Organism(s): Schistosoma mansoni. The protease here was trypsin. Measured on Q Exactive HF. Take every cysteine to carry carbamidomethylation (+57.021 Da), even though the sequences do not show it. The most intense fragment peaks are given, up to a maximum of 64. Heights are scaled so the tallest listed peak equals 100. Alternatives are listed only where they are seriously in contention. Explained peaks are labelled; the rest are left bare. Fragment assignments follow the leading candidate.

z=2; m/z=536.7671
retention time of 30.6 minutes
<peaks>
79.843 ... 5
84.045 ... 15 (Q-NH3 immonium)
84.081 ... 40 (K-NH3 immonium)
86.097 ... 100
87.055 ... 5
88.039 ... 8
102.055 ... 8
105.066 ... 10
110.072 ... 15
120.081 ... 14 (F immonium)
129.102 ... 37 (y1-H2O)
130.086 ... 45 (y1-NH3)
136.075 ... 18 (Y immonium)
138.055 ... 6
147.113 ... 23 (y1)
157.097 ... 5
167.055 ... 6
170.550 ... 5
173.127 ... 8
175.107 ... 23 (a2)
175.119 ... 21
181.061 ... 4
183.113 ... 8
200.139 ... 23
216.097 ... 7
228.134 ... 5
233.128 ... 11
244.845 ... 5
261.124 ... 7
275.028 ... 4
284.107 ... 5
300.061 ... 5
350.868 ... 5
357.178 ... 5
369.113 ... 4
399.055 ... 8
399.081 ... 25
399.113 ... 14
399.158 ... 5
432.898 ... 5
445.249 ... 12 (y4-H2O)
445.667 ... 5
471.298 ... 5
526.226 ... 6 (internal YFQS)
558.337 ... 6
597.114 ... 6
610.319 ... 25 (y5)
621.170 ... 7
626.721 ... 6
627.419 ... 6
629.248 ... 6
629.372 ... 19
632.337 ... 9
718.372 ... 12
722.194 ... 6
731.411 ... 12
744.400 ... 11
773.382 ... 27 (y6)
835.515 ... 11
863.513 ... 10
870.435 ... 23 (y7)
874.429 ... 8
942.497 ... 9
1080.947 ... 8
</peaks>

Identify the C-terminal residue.
The residue is lysine (K).

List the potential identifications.
TTPYFQSTK
Match probability: 98%

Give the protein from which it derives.
Endoplasmic reticulum junction formation protein lunapark (A0A5K4FA33), residues 308 to 316.